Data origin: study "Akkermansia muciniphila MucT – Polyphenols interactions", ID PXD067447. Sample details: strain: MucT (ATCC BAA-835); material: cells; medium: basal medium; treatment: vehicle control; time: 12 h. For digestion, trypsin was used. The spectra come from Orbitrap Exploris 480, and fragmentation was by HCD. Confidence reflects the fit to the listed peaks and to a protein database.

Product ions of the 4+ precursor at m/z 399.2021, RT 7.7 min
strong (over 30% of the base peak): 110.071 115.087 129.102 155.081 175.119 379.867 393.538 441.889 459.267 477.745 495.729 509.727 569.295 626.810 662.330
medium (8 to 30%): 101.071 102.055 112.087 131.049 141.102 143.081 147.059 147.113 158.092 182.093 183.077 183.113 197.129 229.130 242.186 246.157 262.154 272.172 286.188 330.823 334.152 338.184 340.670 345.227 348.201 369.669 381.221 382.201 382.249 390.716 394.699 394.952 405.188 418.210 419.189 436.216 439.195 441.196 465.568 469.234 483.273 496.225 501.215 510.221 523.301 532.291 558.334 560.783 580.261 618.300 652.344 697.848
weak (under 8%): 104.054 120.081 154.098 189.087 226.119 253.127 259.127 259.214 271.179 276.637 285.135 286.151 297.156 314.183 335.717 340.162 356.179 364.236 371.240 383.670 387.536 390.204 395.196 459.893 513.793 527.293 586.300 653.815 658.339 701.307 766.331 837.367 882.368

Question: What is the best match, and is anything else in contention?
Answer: QAAADGDRNHVNVAR (prob. 99%)

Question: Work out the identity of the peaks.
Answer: 459.267 y4, 626.810 y11 2+, 175.119 y1, 441.889 y12 3+, 110.071 imm H, 569.295 y10 2+, 662.330 y12 2+, 509.727 b10-H2O 2+, 379.867 y10 3+, 115.087 internal AA-CO, 558.334 y5, 394.699 p-H2O 4+, 465.568 y13 3+, 345.227 y3, 441.196 b9-H2O 2+, 418.210 y11 3+, 158.092 y1-NH3, 143.081 internal AA, 510.221 b10-NH3 2+, 183.077 b2-NH3, 246.157 y2, 483.273 y8 2+, 439.195 b5-H2O, 618.300 y11-NH3 2+, 560.783 y10-NH3 2+, 697.848 y13 2+, 348.201 y6 2+, 394.952 p-H2O 4+ isotope, 101.071 a1, 112.087 imm R-NH3, 182.093 b2-H2O, 229.130 y2-NH3, 653.815 y12-NH3 2+, 882.368 b9-NH3, 253.127 b3-H2O

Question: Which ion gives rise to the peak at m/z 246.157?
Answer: The ion y2 gives the peak at m/z 246.157; it corresponds to the last 2 residues (AR), charge 1+.

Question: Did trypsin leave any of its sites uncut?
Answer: 1, on the C-terminal side of R8.

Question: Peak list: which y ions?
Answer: y1, y2, y3, y4, y5, y6, y8, y10, y11, y12 and y13.

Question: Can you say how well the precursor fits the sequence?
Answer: The m/z calculates to 399.2015, so the error is +1.6 ppm.